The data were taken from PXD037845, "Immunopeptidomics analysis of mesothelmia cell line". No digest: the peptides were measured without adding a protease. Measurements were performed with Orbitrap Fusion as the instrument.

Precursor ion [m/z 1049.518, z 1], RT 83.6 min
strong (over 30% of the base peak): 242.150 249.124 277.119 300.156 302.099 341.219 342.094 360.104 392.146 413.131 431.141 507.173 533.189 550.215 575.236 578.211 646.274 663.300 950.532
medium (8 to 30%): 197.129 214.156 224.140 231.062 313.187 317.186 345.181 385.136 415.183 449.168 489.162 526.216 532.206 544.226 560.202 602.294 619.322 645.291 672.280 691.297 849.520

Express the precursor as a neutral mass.
First m/z − 1.00728, then × 1: 1048.511 Da.

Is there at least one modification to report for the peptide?
None.

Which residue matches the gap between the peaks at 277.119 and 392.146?
The peaks are 115.027 apart, matching aspartate (D) with residue mass 115.027.

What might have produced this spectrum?
1) FEDDAIQLV - almost certain, 99%

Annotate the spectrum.
249.12 a2 | 277.12 b2 | 300.16 internal-DAI | 302.10 internal-DDA | 313.19 internal-AIQ | 341.22 y3-18 | 342.09 internal-EDD-18 | 360.10 internal-EDD | 392.15 b3 | 415.18 internal-DDAI | 431.14 internal-EDDA | 489.16 b4-18 | 507.17 b4 | 550.22 a5 | 560.20 b5-18 | 578.21 b5 | 663.30 a6 | 691.30 b6

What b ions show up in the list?
b2, b3, b4, b5 and b6.

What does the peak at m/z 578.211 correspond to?
m/z 578.211 = b5; the first 5 residues (FEDDA), charge 1+.

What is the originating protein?
Origin recognition complex subunit 1 (ORC1, Q13415), residues 700 to 708.